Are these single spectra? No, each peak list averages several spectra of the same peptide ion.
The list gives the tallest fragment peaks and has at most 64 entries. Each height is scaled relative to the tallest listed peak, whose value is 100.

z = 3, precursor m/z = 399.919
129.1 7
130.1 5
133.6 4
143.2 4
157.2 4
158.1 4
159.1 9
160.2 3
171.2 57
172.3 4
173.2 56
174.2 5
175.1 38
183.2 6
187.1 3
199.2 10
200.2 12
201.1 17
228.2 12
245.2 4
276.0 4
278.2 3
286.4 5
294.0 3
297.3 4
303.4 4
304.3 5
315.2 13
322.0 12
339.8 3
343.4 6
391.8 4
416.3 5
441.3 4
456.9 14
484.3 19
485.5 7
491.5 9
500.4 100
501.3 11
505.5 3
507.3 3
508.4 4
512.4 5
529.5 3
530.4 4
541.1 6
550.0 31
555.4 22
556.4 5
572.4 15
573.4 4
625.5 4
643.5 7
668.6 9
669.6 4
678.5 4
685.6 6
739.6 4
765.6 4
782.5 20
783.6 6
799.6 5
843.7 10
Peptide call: VVSLNLAGLRR - 0.99
Mods: none; Bonds covered: 7 of 10; Stretches of unproven order: A7-R10
Fragment ions:
a2+	171.2
y1+	175.1
b2+	199.2
b4++	200.2
y6++	343.4
y8++	456.9
y4-NH3+	484.3
y4-NH3+ 13C	485.5
y9-H2O++	491.5
y9++	500.4
b10++	512.4
y10++	550.0
y5-NH3+	555.4
y5-NH3+ 13C	556.4
y5+	572.4
y5+ 13C	573.4
y6+	685.6
y7-NH3+	782.5
y7-NH3+ 13C	783.6
y7+	799.6

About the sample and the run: Biological source: Zea mays. Which fragmentation method? HCD. Fragment m/z values are accurate only to about 0.5.